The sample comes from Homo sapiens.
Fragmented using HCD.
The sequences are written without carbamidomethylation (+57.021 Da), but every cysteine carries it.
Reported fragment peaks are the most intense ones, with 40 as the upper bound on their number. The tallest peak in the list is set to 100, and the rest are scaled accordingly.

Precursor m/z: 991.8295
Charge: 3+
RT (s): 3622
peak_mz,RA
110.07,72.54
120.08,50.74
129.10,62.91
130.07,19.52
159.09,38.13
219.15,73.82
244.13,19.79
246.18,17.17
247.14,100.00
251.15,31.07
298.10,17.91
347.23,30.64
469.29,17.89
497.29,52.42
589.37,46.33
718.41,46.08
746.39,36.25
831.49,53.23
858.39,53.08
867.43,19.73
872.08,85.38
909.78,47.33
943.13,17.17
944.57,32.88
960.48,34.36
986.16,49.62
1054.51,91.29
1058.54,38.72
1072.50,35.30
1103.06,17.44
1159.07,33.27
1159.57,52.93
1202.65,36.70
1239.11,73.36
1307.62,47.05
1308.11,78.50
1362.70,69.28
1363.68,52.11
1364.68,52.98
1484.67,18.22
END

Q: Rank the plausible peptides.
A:
  FVIHCNSPVWGADKCEELLEKTVKN (0.99)

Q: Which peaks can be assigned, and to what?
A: 110.07 (imm. H) | 120.08 (imm. F) | 159.09 (imm. W) | 219.15 (a2) | 244.13 (y2-NH3) | 247.14 (b2) | 251.15 (int(IH)) | 298.10 (int(HC)) | 469.29 (a4) | 497.29 (b4) | 589.37 (y5) | 718.41 (y6) | 831.49 (y7) | 858.39 (b7) | 867.43 (y15++) | 872.08 (y22+++) | 909.78 (y23+++) | 944.57 (y8) | 960.48 (y16++) | 986.16 (parent-NH3+++) | 1054.51 (b9) | 1058.54 (y18++) | 1159.07 (y20++) | 1159.57 (y20++ isotope) | 1202.65 (y10) | 1239.11 (y21++) | 1307.62 (b22++) | 1362.70 (y11)